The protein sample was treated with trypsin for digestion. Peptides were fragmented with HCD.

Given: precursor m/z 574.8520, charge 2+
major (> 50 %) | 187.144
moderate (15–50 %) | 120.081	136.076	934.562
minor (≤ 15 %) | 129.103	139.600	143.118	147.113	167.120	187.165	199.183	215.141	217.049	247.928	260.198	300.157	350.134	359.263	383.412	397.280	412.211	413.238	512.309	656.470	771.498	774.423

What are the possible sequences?
TLYDALLVLK
How sure: very high, 99%

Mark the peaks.
a2 (187.144); y8 (934.562); immonium Y (136.076); b2 (215.141); y7 (771.498); y1 (147.113); y1-H2O (129.103); YDA internal (350.134); y3 (359.263); y6 (656.470); DALL internal (413.238); DAL internal (300.157); ALLV internal (397.280); y2 (260.198)

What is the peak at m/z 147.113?
m/z 147.113 is due to y1, that is, the last residue (K), charge 1+.

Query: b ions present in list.
b2.

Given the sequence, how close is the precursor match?
Theoretical m/z = 574.8499, thus error = +3.6 ppm.

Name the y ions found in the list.
y1, y2, y3, y6, y7 and y8.